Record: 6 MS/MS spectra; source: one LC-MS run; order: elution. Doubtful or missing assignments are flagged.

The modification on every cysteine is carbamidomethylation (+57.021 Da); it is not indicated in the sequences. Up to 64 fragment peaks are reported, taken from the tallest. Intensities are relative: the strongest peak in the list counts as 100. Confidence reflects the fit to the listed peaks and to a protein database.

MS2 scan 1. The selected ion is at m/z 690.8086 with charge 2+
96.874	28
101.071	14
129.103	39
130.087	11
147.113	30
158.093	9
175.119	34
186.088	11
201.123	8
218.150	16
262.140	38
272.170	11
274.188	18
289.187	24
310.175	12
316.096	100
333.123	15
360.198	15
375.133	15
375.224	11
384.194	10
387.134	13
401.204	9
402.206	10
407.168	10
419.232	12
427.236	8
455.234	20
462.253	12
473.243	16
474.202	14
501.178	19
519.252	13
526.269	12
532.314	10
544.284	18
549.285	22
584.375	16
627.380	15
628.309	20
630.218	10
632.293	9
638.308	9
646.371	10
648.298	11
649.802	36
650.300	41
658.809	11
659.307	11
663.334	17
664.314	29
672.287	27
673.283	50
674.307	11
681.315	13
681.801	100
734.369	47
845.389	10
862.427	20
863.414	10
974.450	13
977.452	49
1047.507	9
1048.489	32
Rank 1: QGM(+15.99)AN(+0.98)QANSSIDK (good, 90%); or QGM(+15.99)ANQ(+0.98)ANSSIDK (speculative, 5%)
Mass error: +2.9 ppm
Matched intensity: 49%
Observed mass: 1379.603 Da
Order taken from the database: Q1-G2
Identified fragments for the leading candidate:
96.874	28	unknown
101.071	14	a(1)
129.103	39	y(1)-H2O
130.087	11	y(1)-NH3
147.113	30	y(1)
158.093	9	a(2)
175.119	34	unknown
186.088	11	b(2)
201.123	8	int(SI)
218.150	16	unknown
262.140	38	y(2)
272.170	11	unknown
274.188	18	unknown
289.187	24	unknown
310.175	12	unknown
316.096	100	b(3)-NH3
333.123	15	b(3)
360.198	15	unknown
375.133	15	unknown
375.224	11	y(3)
384.194	10	unknown
387.134	13	b(4)-NH3
401.204	9	unknown
402.206	10	unknown
407.168	10	unknown
419.232	12	unknown
427.236	8	unknown
455.234	20	unknown
462.253	12	y(4)
473.243	16	unknown
474.202	14	unknown
501.178	19	b(5)-H2O
519.252	13	unknown
526.269	12	unknown
532.314	10	unknown
544.284	18	unknown
549.285	22	y(5)
584.375	16	unknown
627.380	15	unknown
628.309	20	unknown
630.218	10	b(6)-NH3
632.293	9	unknown
638.308	9	unknown
646.371	10	unknown
648.298	11	unknown
649.802	36	unknown
650.300	41	unknown
658.809	11	precursor-CH4SO++
659.307	11	precursor-CH4SO++ iso1
663.334	17	y(6)
664.314	29	unknown
672.287	27	unknown
673.283	50	unknown
674.307	11	unknown
681.315	13	unknown
681.801	100	precursor-H2O++
734.369	47	y(7)
845.389	10	unknown
862.427	20	y(8)
863.414	10	unknown
974.450	13	unknown
977.452	49	y(9)
1047.507	9	unknown
1048.489	32	y(10)

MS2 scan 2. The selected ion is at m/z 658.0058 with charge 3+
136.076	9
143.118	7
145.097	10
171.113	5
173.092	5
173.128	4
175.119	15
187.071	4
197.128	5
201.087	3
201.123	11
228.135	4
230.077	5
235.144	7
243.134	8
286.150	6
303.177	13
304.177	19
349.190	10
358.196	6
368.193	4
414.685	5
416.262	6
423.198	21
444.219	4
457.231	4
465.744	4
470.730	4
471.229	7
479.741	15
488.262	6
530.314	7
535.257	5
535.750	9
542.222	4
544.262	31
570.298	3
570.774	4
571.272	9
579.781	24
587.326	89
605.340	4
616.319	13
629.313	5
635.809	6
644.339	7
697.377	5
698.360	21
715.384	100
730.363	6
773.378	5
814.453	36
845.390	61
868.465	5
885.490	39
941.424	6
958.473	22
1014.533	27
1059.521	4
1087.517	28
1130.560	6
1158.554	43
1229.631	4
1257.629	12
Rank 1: RFPSQNDLEAVQGNIQR (firm, 99%)
Mass error: +1.7 ppm
Matched intensity: 86%
Observed mass: 1970.996 Da
Termini: one end was not made by the enzyme
Order taken from the database: R1-F2, P3-S4, G13-N14
Identified fragments:
136.076	9	unknown
143.118	7	int(AV-CO)
145.097	10	unknown
171.113	5	int(AV)
173.092	5	int(EA-CO)
173.128	4	unknown
175.119	15	y(1)
187.071	4	unknown
197.128	5	unknown
201.087	3	int(EA)
201.123	11	unknown
228.135	4	int(VQ)
230.077	5	int(ND)
235.144	7	unknown
243.134	8	int(LE)
286.150	6	y(2)-NH3
303.177	13	y(2)
304.177	19	b(2)
349.190	10	unknown
358.196	6	y(6)++
368.193	4	unknown
414.685	5	b(7)-NH3++
416.262	6	y(3)
423.198	21	b(7)++
444.219	4	unknown
457.231	4	unknown
465.744	4	unknown
470.730	4	unknown
471.229	7	unknown
479.741	15	b(8)++
488.262	6	b(4)
530.314	7	unknown
535.257	5	b(9)-H2O++
535.750	9	b(9)-NH3++
542.222	4	int(PSQND)
544.262	31	b(9)++
570.298	3	y(5)-NH3
570.774	4	b(10)-H2O++
571.272	9	b(10)-NH3++
579.781	24	b(10)++
587.326	89	y(5)
605.340	4	unknown
616.319	13	b(5)
629.313	5	b(11)++
635.809	6	unknown
644.339	7	unknown
697.377	5	unknown
698.360	21	y(6)-NH3
715.384	100	y(6)
730.363	6	b(6)
773.378	5	unknown
814.453	36	y(7)
845.390	61	b(7)
868.465	5	y(8)-NH3
885.490	39	y(8)
941.424	6	unknown
958.473	22	b(8)
1014.533	27	y(9)
1059.521	4	a(9)
1087.517	28	b(9)
1130.560	6	a(10)
1158.554	43	b(10)
1229.631	4	a(11)
1257.629	12	b(11)

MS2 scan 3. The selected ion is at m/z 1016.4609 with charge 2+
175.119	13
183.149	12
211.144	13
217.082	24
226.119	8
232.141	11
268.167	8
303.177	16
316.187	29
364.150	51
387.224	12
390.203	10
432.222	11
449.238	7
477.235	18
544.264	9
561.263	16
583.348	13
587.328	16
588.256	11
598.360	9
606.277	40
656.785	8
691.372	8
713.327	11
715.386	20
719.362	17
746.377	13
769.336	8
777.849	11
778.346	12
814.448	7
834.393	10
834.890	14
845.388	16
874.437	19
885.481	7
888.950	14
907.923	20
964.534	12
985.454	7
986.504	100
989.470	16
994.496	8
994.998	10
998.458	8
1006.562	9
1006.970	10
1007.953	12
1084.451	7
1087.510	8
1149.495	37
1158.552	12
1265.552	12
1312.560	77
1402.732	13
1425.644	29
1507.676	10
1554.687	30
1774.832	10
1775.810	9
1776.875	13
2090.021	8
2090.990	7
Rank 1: SEFIEIYCDQGKEEAGR picked at isotope +1 (firm, 99%)
Matched intensity: 52%
Observed mass: 2030.907 Da (M+1 peak)
Order taken from the database: S1-E2, G11-K12
Identified fragments:
175.119	13	y(1)
183.149	12	unknown
211.144	13	unknown
217.082	24	b(2)
226.119	8	unknown
232.141	11	y(2)
268.167	8	unknown
303.177	16	y(3)
316.187	29	unknown
364.150	51	b(3)
387.224	12	unknown
390.203	10	int(EFI)
432.222	11	y(4)
449.238	7	a(4)
477.235	18	b(4)
544.264	9	unknown
561.263	16	y(5)
583.348	13	unknown
587.328	16	unknown
588.256	11	unknown
598.360	9	unknown
606.277	40	b(5)
656.785	8	y(11)++
691.372	8	unknown
713.327	11	y(12)++
715.386	20	unknown
719.362	17	b(6)
746.377	13	y(7)
769.336	8	y(13)-NH3++
777.849	11	y(13)++
778.346	12	y(13)++ iso1
814.448	7	unknown
834.393	10	y(14)++
834.890	14	y(14)++ iso1
845.388	16	unknown
874.437	19	y(8)
885.481	7	unknown
888.950	14	unknown
907.923	20	y(15)++
964.534	12	unknown
985.454	7	unknown
986.504	100	unknown
989.470	16	y(9)
994.496	8	unknown
994.998	10	unknown
998.458	8	unknown
1006.562	9	unknown
1006.970	10	unknown
1007.953	12	unknown
1084.451	7	unknown
1087.510	8	unknown
1149.495	37	y(10)
1158.552	12	unknown
1265.552	12	unknown
1312.560	77	y(11)
1402.732	13	unknown
1425.644	29	y(12)
1507.676	10	unknown
1554.687	30	y(13)
1774.832	10	unknown
1775.810	9	unknown
1776.875	13	unknown
2090.021	8	unknown
2090.990	7	unknown

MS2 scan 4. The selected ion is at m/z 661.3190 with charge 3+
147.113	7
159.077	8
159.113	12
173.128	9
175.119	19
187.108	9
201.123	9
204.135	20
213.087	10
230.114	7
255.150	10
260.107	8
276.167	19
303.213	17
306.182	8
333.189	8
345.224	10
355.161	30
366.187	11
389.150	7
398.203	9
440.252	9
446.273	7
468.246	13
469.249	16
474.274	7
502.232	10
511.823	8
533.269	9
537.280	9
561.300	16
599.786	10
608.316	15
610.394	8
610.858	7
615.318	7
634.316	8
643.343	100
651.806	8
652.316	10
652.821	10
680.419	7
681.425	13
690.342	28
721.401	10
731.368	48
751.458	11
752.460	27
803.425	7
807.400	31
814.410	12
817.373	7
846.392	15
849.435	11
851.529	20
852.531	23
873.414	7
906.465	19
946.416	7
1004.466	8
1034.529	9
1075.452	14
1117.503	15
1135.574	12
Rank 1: APDPAKYPCMQ(+0.98)LAYAAGR picked at isotope +1 (tentative, 40%); or APDPAKYPCMQLAYAAGR picked at isotope +2 (speculative, 20%)
Observed mass: 1980.935 Da (M+1 peak)
Identified fragments for the leading candidate:
147.113	7	unknown
159.077	8	unknown
159.113	12	unknown
173.128	9	unknown
175.119	19	y(1)
187.108	9	unknown
201.123	9	unknown
204.135	20	unknown
213.087	10	unknown
230.114	7	unknown
255.150	10	unknown
260.107	8	unknown
276.167	19	unknown
303.213	17	unknown
306.182	8	unknown
333.189	8	unknown
345.224	10	unknown
355.161	30	unknown
366.187	11	unknown
389.150	7	unknown
398.203	9	unknown
440.252	9	unknown
446.273	7	unknown
468.246	13	unknown
469.249	16	unknown
474.274	7	unknown
502.232	10	unknown
511.823	8	unknown
533.269	9	unknown
537.280	9	y(5)
561.300	16	unknown
599.786	10	unknown
608.316	15	y(6)
610.394	8	unknown
610.858	7	unknown
615.318	7	unknown
634.316	8	unknown
643.343	100	unknown
651.806	8	unknown
652.316	10	unknown
652.821	10	unknown
680.419	7	unknown
681.425	13	unknown
690.342	28	unknown
721.401	10	y(7)
731.368	48	unknown
751.458	11	unknown
752.460	27	unknown
803.425	7	unknown
807.400	31	unknown
814.410	12	unknown
817.373	7	unknown
846.392	15	unknown
849.435	11	unknown
851.529	20	unknown
852.531	23	unknown
873.414	7	unknown
906.465	19	unknown
946.416	7	unknown
1004.466	8	unknown
1034.529	9	unknown
1075.452	14	unknown
1117.503	15	unknown
1135.574	12	unknown

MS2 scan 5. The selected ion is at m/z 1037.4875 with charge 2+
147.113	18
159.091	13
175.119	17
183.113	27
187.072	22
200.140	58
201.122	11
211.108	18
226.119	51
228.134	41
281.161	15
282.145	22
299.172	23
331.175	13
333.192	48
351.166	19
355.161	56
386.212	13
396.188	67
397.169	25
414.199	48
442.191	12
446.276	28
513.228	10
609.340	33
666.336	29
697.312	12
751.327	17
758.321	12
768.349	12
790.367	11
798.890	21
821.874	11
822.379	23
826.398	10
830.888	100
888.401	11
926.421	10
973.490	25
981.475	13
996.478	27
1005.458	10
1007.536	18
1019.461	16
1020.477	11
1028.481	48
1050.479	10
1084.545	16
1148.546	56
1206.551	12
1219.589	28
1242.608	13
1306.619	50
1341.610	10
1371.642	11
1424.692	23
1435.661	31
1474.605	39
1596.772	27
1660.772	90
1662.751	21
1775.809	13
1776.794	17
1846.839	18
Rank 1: QVADPQESAYNM(+31.99)VYLWK (good, 90%)
Mass error: +4.4 ppm
Matched intensity: 68%
Observed mass: 2072.960 Da
Order taken from the database: Q1-V2, P5-Q6, Y10-V13
Identified fragments:
147.113	18	y(1)
159.091	13	immonium W
175.119	17	unknown
183.113	27	unknown
187.072	22	int(AD)
200.140	58	a(2)
201.122	11	unknown
211.108	18	b(2)-NH3
226.119	51	int(PQ)
228.134	41	b(2)
281.161	15	b(3)-H2O
282.145	22	b(3)-NH3
299.172	23	b(3)
331.175	13	unknown
333.192	48	y(2)
351.166	19	unknown
355.161	56	int(PQE)
386.212	13	unknown
396.188	67	b(4)-H2O
397.169	25	b(4)-NH3
414.199	48	b(4)
442.191	12	int(PQES)
446.276	28	y(3)
513.228	10	int(PQESA)
609.340	33	y(4)
666.336	29	unknown
697.312	12	unknown
751.327	17	b(7)-NH3
758.321	12	unknown
768.349	12	b(7)
790.367	11	unknown
798.890	21	unknown
821.874	11	unknown
822.379	23	y(13)-NH3++
826.398	10	unknown
830.888	100	y(13)++
888.401	11	y(14)++
926.421	10	b(9)
973.490	25	unknown
981.475	13	unknown
996.478	27	unknown
1005.458	10	unknown
1007.536	18	unknown
1019.461	16	unknown
1020.477	11	unknown
1028.481	48	precursor-H2O++
1050.479	10	unknown
1084.545	16	unknown
1148.546	56	y(8)
1206.551	12	unknown
1219.589	28	y(9)
1242.608	13	unknown
1306.619	50	y(10)
1341.610	10	unknown
1371.642	11	unknown
1424.692	23	unknown
1435.661	31	y(11)
1474.605	39	unknown
1596.772	27	unknown
1660.772	90	y(13)
1662.751	21	unknown
1775.809	13	y(14)
1776.794	17	unknown
1846.839	18	y(15)

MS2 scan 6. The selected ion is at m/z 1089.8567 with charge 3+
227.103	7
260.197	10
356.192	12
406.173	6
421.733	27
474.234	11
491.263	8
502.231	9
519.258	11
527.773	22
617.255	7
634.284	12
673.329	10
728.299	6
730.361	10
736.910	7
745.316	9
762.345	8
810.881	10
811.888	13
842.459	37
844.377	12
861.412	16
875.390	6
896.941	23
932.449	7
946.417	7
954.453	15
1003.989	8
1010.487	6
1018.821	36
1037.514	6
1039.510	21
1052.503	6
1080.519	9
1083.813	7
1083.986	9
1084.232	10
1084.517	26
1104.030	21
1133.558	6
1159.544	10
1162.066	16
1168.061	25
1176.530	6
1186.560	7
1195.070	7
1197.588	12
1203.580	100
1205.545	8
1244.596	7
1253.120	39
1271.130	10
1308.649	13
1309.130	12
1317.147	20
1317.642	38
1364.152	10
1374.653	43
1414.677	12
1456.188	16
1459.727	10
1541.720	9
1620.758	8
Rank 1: LAGNYDQVAQEAVDAVYNQYPN(+0.98)GATGRQPR picked at isotope +1 (good, 90%)
Matched intensity: 68%
Observed mass: 3266.548 Da (M+1 peak)
Order taken from the database: L1-A2, G3-N4, A15-V16, Q19-Y20, P21-N22, G23-R30
Identified fragments:
227.103	7	unknown
260.197	10	unknown
356.192	12	b(4)
406.173	6	int(YNQ)
421.733	27	y(8)++
474.234	11	unknown
491.263	8	a(5)
502.231	9	b(5)-NH3
519.258	11	b(5)
527.773	22	y(10)++
617.255	7	b(6)-NH3
634.284	12	b(6)
673.329	10	y(12)++
728.299	6	unknown
730.361	10	y(13)++
736.910	7	unknown
745.316	9	b(7)-NH3
762.345	8	b(7)
810.881	10	unknown
811.888	13	y(14)++
842.459	37	y(8)
844.377	12	b(8)-NH3
861.412	16	b(8)
875.390	6	unknown
896.941	23	y(16)++
932.449	7	b(9)
946.417	7	unknown
954.453	15	y(17)++
1003.989	8	y(18)++
1010.487	6	unknown
1018.821	36	unknown
1037.514	6	y(10)-NH3
1039.510	21	y(19)++
1052.503	6	unknown
1080.519	9	unknown
1083.813	7	unknown
1083.986	9	unknown
1084.232	10	unknown
1084.517	26	unknown
1104.030	21	y(20)++
1133.558	6	unknown
1159.544	10	y(21)-NH3++
1162.066	16	unknown
1168.061	25	y(21)++
1176.530	6	unknown
1186.560	7	unknown
1195.070	7	y(22)-NH3++
1197.588	12	unknown
1203.580	100	y(22)++
1205.545	8	unknown
1244.596	7	y(23)-NH3++
1253.120	39	y(23)++
1271.130	10	unknown
1308.649	13	unknown
1309.130	12	unknown
1317.147	20	y(24)++
1317.642	38	y(24)++ iso1
1364.152	10	unknown
1374.653	43	y(25)++
1414.677	12	unknown
1456.188	16	y(26)++
1459.727	10	unknown
1541.720	9	y(28)++
1620.758	8	unknown

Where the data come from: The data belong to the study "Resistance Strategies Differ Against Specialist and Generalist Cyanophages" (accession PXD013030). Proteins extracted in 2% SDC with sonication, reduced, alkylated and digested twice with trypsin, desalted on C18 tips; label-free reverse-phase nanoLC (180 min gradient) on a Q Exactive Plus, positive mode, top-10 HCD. The sample: organism: Synechococcus; treatment: cyanophage infection. The peptides come from proteins digested with trypsin. Peptides were fragmented with HCD.